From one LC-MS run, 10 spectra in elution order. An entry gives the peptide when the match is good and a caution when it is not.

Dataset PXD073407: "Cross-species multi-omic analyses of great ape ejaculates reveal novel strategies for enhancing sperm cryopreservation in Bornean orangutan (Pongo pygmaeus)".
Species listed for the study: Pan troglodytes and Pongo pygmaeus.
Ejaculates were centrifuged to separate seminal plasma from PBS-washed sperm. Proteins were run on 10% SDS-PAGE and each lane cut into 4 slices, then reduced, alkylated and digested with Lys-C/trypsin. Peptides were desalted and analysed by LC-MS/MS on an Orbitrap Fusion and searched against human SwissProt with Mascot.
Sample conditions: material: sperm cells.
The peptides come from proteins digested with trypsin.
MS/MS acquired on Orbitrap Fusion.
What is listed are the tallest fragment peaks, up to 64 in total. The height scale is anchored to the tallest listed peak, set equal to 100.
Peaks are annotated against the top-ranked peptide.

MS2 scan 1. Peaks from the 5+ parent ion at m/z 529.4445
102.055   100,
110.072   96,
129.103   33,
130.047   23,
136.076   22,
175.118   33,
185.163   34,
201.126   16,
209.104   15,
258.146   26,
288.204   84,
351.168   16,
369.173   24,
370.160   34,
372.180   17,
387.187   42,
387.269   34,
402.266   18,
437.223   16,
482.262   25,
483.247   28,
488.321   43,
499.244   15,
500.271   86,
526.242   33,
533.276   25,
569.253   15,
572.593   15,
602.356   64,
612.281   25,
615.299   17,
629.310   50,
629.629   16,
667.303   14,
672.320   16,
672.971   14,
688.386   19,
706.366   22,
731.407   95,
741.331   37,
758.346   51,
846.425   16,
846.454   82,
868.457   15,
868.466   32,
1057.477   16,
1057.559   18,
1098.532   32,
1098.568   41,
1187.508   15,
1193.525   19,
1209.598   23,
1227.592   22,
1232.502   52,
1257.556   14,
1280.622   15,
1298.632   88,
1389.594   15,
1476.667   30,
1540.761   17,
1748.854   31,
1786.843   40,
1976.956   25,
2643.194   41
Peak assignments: -
What it could be: no confident match

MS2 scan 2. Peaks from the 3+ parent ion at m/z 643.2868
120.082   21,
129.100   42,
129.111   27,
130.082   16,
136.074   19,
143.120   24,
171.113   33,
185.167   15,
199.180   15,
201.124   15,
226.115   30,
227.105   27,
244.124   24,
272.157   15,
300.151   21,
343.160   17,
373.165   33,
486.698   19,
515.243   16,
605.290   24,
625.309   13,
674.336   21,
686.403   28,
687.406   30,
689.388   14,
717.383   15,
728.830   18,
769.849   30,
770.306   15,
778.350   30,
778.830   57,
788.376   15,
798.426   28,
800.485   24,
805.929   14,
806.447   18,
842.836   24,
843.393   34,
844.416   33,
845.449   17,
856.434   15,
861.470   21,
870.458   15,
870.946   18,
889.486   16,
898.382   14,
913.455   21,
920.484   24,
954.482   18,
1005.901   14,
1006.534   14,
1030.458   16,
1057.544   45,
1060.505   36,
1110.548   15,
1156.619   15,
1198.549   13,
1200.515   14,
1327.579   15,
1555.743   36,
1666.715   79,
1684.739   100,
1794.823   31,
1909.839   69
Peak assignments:
b2-H2O: 226.115
b2-NH3: 227.105
b3: 373.165
y7²⁺: 486.698
y11²⁺: 728.830
y12-NH3²⁺: 769.849
y12²⁺: 778.350
b7: 843.393
y9: 1198.549
y10: 1327.579
y13-H2O: 1666.715
y13: 1684.739
y14-H2O: 1794.823
What it could be:
- DKEVEELLQEIQC[Carbamidomethyl]EK + a calcium ion in place of two protons (+37.947 Da) (site open) [90%]

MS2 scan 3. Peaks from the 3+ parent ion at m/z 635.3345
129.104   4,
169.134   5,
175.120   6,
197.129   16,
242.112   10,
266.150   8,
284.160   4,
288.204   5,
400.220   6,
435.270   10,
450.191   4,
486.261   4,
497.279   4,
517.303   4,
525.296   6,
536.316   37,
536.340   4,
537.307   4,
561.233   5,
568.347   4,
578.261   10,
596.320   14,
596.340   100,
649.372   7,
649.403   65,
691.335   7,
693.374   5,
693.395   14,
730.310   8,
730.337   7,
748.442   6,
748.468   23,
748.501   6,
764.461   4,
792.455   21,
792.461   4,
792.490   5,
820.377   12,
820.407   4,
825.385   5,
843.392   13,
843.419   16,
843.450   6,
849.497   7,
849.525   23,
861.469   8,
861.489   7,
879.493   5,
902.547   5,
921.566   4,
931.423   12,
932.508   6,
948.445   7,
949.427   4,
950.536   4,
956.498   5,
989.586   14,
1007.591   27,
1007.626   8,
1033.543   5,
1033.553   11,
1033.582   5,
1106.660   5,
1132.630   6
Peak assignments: -
What it could be: none found

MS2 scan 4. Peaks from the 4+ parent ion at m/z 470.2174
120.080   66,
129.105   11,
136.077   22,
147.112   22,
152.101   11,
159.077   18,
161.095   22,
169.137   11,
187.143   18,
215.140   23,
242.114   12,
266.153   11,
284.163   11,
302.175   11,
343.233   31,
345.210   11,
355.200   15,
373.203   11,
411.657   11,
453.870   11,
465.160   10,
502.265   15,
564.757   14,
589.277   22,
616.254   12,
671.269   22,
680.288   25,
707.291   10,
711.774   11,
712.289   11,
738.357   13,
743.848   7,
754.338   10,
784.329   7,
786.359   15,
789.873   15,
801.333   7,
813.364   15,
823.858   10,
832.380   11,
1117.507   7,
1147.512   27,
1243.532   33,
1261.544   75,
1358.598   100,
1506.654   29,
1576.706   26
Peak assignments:
imm. F: 120.080
imm. Y: 136.077
y1: 147.112
SA internal: 159.077
a2: 187.143
b2: 215.140
b3-H2O: 284.163
b3: 302.175
y3: 343.233
b4-H2O: 355.200
b4: 373.203
b5-H2O: 502.265
y14-NH3²⁺: 823.858
y14²⁺: 832.380
y10-H2O: 1243.532
y10: 1261.544
y11: 1358.598
y13: 1576.706
What it could be:
- LTSAFPDSLYEC[Carbamidomethyl]LPVK + a calcium ion in place of two protons (+37.947 Da) (site open) [40%]

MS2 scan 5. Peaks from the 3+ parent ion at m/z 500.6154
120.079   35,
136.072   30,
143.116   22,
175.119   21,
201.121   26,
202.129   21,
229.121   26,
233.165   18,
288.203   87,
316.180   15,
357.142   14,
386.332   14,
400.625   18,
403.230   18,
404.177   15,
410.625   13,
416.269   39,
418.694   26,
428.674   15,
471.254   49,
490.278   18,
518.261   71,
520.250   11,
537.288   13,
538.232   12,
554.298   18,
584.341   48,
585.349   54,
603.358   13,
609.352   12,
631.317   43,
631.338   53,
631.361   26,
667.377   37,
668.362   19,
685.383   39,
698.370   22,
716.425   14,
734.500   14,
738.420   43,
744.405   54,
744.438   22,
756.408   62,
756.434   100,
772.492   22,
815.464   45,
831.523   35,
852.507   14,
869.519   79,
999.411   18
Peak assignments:
y1: 175.119
y2: 288.203
y5²⁺: 316.180
y3: 403.230
b4: 471.254
y4: 518.261
b5: 584.341
y5: 631.338
b6-H2O: 667.377
b6-NH3: 668.362
b6: 685.383
b7-H2O: 738.420
y6: 744.438
b7: 756.434
y7: 815.464
b8: 869.519
What it could be:
- KNIDLTAIIS[Formyl]DLR [90%]
Elemental formula: C65H114N18O22

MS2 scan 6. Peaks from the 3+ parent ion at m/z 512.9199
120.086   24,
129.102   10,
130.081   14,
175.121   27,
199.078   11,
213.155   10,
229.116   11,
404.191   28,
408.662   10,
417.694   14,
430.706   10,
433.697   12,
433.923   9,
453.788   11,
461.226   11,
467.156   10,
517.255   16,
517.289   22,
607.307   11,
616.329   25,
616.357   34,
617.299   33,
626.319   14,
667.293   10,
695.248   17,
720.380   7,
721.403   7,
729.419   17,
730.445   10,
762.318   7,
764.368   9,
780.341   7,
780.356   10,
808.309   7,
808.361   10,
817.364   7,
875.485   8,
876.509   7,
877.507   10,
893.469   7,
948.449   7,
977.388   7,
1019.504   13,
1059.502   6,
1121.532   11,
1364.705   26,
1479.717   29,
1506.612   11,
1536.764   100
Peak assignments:
y1: 175.121
y3: 404.191
y10²⁺: 626.319
b6: 695.248
y6: 729.419
y11: 1364.705
y12: 1479.717
What it could be:
- GDLELEIIVLNDR, carrying a calcium ion in place of two protons (+37.947 Da) at an undetermined site [90%]

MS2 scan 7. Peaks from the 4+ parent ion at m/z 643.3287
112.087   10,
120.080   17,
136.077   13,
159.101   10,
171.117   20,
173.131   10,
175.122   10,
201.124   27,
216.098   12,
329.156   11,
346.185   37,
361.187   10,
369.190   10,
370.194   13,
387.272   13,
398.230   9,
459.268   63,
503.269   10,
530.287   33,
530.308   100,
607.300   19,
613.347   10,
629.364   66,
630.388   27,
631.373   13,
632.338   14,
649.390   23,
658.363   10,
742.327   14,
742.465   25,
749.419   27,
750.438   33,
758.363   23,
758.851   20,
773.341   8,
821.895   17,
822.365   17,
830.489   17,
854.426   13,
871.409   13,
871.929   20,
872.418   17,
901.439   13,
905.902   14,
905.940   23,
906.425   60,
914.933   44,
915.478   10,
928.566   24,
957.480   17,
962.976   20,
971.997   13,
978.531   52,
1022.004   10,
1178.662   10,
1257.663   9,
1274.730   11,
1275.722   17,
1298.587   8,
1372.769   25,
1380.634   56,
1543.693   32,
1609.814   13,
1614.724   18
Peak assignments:
imm. R-NH3: 112.087
imm. Y: 136.077
y1: 175.122
y3-NH3: 329.156
y3: 346.185
y4: 459.268
y5: 530.308
y6: 629.364
y7: 742.465
y14²⁺: 758.363
y9: 928.566
b13: 1380.634
b14: 1543.693
What it could be:
- NSITLTNLTPGTEYVVSIVALNGR plus a calcium ion in place of two protons (+37.947 Da), site not determined [40%]

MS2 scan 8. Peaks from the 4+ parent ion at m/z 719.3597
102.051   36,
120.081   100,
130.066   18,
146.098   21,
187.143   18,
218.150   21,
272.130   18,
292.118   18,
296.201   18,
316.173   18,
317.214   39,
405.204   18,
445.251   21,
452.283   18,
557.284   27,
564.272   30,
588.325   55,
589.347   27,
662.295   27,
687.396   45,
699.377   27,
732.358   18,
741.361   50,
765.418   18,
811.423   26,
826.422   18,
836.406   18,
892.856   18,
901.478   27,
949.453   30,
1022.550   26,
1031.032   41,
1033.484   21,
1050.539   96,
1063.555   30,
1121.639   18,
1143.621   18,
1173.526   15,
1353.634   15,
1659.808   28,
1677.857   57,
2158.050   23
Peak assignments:
imm. F: 120.081
y2: 218.150
y3: 317.214
y6: 588.325
y7: 687.396
y15-H2O²⁺: 732.358
y15²⁺: 741.361
a10: 1022.550
b10: 1050.539
y13: 1353.634
y17-H2O: 1659.808
y17: 1677.857
What it could be:
- KLDSLTTSFGFPVGAATLVDEVGVDVAK, carrying a calcium ion in place of two protons (+37.947 Da) at an undetermined site [40%]

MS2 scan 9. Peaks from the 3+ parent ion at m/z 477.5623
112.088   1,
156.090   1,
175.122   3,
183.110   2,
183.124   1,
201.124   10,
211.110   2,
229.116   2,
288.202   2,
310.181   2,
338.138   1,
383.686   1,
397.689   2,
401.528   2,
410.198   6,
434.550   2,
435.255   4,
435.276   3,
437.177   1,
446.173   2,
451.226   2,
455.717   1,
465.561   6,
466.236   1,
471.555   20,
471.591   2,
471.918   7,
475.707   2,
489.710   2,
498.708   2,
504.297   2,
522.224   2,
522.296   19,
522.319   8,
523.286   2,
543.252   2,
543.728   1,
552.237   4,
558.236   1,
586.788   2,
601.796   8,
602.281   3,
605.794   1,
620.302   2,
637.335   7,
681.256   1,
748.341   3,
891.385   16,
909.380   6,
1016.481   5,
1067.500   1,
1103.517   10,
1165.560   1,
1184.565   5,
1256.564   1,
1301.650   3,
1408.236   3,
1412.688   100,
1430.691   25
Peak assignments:
imm. R-NH3: 112.088
y1: 175.122
a2: 201.124
b2-H2O: 211.110
b2: 229.116
y2: 288.202
b3-H2O: 310.181
y5²⁺: 338.138
y10³⁺: 401.528
y11³⁺: 434.550
y3: 435.276
y7²⁺: 451.226
prec-H2O³⁺: 471.555
y4-H2O: 504.297
y4: 522.296
y9-H2O²⁺: 543.252
y10²⁺: 601.796
b8-H2O: 891.385
b8: 909.380
y8: 1016.481
y9: 1103.517
y10-H2O: 1184.565
b11: 1256.564
y11: 1301.650
prec: 1430.691
What it could be:
- EVVSDLIDSFLR with a calcium ion in place of two protons (+37.947 Da); the site is not settled [90%]

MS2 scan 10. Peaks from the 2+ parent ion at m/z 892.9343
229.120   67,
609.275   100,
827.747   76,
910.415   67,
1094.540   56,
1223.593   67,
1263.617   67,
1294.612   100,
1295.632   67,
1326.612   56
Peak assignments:
b2: 229.120
y7: 910.415
y9: 1094.540
y10: 1223.593
y11: 1294.612
What it could be:
- DLYVAEALSTLESW[Dioxidation]R [35%]